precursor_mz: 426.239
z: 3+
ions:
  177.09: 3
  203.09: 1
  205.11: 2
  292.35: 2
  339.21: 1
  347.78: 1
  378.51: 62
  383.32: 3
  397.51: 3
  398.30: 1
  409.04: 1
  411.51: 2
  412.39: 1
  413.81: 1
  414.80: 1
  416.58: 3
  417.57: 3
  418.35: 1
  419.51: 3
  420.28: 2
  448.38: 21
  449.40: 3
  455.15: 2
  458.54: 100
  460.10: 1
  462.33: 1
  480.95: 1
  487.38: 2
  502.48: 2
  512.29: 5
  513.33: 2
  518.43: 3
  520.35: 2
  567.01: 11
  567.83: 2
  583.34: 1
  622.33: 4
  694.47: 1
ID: SGPGKPGLAGGPPGK
ID confidence: highly likely
Matched intensity: 35%
Bonds covered: 5 of 14
Protein: SET domain-containing protein (CHLRE_03g164650v5, A0A2K3DWN4)
Residues: 8-22
Precursor neutral mass: 1275.695 Da
Annotated peaks: 292.35 -> y7^2, 378.51 -> y13^3, 383.32 -> b9^2, 397.51 -> y14^3, 512.29 -> y6, 513.33 -> y6+i, 518.43 -> y12^2, 567.01 -> y13^2

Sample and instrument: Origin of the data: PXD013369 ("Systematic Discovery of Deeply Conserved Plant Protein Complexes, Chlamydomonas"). organism=Chlamydomonas reinhardtii. Digested with trypsin. Low-resolution MS/MS; allow 0.5 m/z on fragment masses.